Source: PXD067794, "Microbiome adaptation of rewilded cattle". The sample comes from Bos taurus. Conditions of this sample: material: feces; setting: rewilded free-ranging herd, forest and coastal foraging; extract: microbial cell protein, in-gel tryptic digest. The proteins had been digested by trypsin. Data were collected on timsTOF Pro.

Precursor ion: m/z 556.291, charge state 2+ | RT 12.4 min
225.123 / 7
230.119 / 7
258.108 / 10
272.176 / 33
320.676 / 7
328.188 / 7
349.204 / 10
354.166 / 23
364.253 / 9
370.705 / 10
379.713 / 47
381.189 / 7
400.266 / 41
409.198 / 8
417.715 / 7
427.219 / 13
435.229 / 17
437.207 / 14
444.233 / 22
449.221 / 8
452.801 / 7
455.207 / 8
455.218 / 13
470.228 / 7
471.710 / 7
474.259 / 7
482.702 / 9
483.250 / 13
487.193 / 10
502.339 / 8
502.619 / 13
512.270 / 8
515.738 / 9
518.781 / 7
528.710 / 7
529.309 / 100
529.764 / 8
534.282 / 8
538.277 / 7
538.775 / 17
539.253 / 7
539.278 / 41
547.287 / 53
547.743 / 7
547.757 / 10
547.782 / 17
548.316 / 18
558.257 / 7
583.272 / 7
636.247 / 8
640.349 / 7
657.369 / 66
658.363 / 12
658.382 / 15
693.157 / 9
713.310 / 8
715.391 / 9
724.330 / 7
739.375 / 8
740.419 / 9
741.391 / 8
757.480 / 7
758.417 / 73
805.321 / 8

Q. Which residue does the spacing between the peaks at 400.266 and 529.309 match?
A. Observed difference: 129.043. Matching residue: glutamate (E). Residue mass: 129.043.

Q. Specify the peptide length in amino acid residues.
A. The peptide has 9 residues.

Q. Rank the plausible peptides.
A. (pyro)-QIETQEKPR (99%)

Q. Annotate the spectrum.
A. 529.309 (y4); 758.417 (y6); 657.369 (y5); 547.287 (precursor-18(2+)); 379.713 (y6(2+)); 400.266 (y3); 272.176 (y2); 354.166 (b3); 444.233 (y7(2+)); 435.229 (y7-18(2+)); 547.782 (precursor-17(2+)); 437.207 (b4-18); 427.219 (a4); 455.218 (b4); 258.108 (internal-QE); 370.705 (y6-18(2+)); 741.391 (y6-17); 640.349 (y5-17); 583.272 (b5); 225.123 (b2); 320.676 (y5-17(2+))

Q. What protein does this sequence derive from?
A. Spectrin beta chain (SPTB, F1MKE9), residues 1925 to 1933.

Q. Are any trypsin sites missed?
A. No.

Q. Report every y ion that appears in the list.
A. y2, y3, y4, y5, y6 and y7.